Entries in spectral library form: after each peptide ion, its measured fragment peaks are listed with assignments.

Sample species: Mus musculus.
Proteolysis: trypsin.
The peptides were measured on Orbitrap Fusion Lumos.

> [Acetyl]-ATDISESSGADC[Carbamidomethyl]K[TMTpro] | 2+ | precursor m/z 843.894
110.071 (Intensität 7) 114.055 (Intensität 10) [b_1] 171.076 (Intensität 11) 175.119 (Intensität 16)
189.087 (Intensität 7) [int TD-CO] 197.092 (Intensität 46) [b_2-H2O] 197.127 (Intensität 5) 199.071 (Intensität 22) [int TD-H2O]
201.123 (Intensität 23) [int IS] 215.102 (Intensität 14) [b_2] 217.081 (Intensität 58) [int TD] 230.170 (Intensität 26)
232.176 (Intensität 5) 233.095 (Intensität 7) 284.124 (Intensität 22) 286.103 (Intensität 8)
298.139 (Intensität 9) [int DIS-H2O] 304.132 (Intensität 10) 305.214 (Intensität 28) [intact tag] 312.119 (Intensität 100) [b_3-H2O]
316.150 (Intensität 5) [int DIS] 330.129 (Intensität 83) [b_3] 362.236 (Intensität 6) 388.287 (Intensität 9)
399.187 (Intensität 14) 411.234 (Intensität 7) 415.218 (Intensität 21) [a_4] 443.213 (Intensität 25) [b_4]
451.319 (Intensität 46) [y_1] 494.223 (Intensität 11) 512.234 (Intensität 16) [b_5-H2O] 611.350 (Intensität 60) [y_2]
726.376 (Intensität 32) [y_3] 745.367 (Intensität 8) 797.413 (Intensität 7) [y_4] 798.415 (Intensität 7)
854.435 (Intensität 34) [y_5] 941.467 (Intensität 19) [y_6] 1028.499 (Intensität 20) [y_7] 1244.571 (Intensität 14) [y_9]
ID confidence: 99%

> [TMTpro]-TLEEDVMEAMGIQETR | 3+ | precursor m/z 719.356
120.080 (Intensität 10) 136.075 (Intensität 4) 175.118 (Intensität 9) [y_1] 227.066 (Intensität 4) [int ED-H2O]
230.170 (Intensität 5) 233.095 (Intensität 3) [int ME-CO] 245.076 (Intensität 6) [int ED] 261.090 (Intensität 11) [int ME]
276.166 (Intensität 13) [y_2] 305.214 (Intensität 7) [intact tag] 332.127 (Intensität 4) [int MEA] 363.198 (Intensität 4)
405.208 (Intensität 4) [y_3] 406.261 (Intensität 10) [b_1] 418.298 (Intensität 4) 446.732 (Intensität 6)
451.319 (Intensität 14) 496.266 (Intensität 5) 519.345 (Intensität 16) [b_2] 533.267 (Intensität 11) [y_4]
552.217 (Intensität 3) 564.403 (Intensität 5) 637.362 (Intensität 4) 646.351 (Intensität 7) [y_5]
648.388 (Intensität 25) [b_3] 698.330 (Intensität 4) 703.372 (Intensität 40) [y_6] 732.493 (Intensität 8)
751.429 (Intensität 5) 777.430 (Intensität 13) [b_4] 834.412 (Intensität 27) [y_7] 891.454 (Intensität 5)
892.456 (Intensität 100) [b_5] 905.449 (Intensität 29) [y_8] 963.529 (Intensität 4) [a_6] 991.524 (Intensität 37) [b_6]
1034.491 (Intensität 23) [y_9] 1097.524 (Intensität 7) 1122.564 (Intensität 4) [b_7] 1165.531 (Intensität 15) [y_10]
ID confidence: 99%

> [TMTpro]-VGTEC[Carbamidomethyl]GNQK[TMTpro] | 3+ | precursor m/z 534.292
110.071 (Intensität 7) 175.119 (Intensität 6) 181.060 (Intensität 10) 188.647 (Intensität 6)
194.647 (Intensität 11) 218.059 (Intensität 6) [int C[Carbamidomethyl]G] 226.082 (Intensität 9) 230.170 (Intensität 21)
232.176 (Intensität 6) 281.187 (Intensität 12) 281.679 (Intensität 11) [y_2-NH3++] 305.214 (Intensität 61) [intact tag]
329.695 (Intensität 10) 332.102 (Intensität 8) [int C[Carbamidomethyl]GN] 362.700 (Intensität 6) 376.287 (Intensität 23) [a_1]
388.287 (Intensität 39) 404.282 (Intensität 71) [b_1] 451.319 (Intensität 99) [y_1] 461.303 (Intensität 63) [b_2]
516.345 (Intensität 13) 518.325 (Intensität 11) 544.341 (Intensität 63) [b_3-H2O] 562.351 (Intensität 100) [b_3]
579.378 (Intensität 24) [y_2] 645.388 (Intensität 12) 659.367 (Intensität 6) 663.398 (Intensität 25) [a_4]
673.383 (Intensität 23) [b_4-H2O] 676.394 (Intensität 8) [y_3-NH3] 691.393 (Intensität 74) [b_4] 693.420 (Intensität 6) [y_3]
716.388 (Intensität 6) 733.415 (Intensität 15) [y_4-NH3] 742.404 (Intensität 16) 750.441 (Intensität 9) [y_4]
823.429 (Intensität 10) [a_5] 851.423 (Intensität 11) [b_5] 908.445 (Intensität 13) [b_6] 1290.641 (Intensität 7)
ID confidence: 99%